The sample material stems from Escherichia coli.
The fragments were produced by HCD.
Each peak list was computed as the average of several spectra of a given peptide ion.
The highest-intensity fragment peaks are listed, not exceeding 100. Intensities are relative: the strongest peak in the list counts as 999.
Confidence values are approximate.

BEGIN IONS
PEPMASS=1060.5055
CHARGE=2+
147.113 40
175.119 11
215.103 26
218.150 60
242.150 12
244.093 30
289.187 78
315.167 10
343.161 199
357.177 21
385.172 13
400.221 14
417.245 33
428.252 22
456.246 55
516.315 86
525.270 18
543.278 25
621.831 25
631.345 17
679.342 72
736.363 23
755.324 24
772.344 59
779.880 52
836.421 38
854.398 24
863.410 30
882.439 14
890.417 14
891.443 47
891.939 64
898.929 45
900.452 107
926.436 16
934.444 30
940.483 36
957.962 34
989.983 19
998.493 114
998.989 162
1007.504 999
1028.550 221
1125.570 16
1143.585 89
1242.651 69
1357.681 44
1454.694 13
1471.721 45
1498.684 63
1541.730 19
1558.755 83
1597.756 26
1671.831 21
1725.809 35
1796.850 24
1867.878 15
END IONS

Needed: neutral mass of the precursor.
From (m/z − 1.00728) × 2 we get 2118.996 Da.

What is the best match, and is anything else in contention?
1. VDQLSNDVNAM[Oxidation]RS[Carbamyl]DVQAAK (99%)

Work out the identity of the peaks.
147.113: y1; 218.150: y2; 289.187: y3; 417.245: y4; 516.315: y5; 631.345: y6; 215.103: b2; 343.161: b3; 456.246: b4; 543.278: b5; 772.344: b7; 400.221: y4-NH3; 900.452: y8-NH3; 525.270: b5-H2O; 755.324: b7-NH3; 315.167: a3; 428.252: a4; 357.177: internal DQL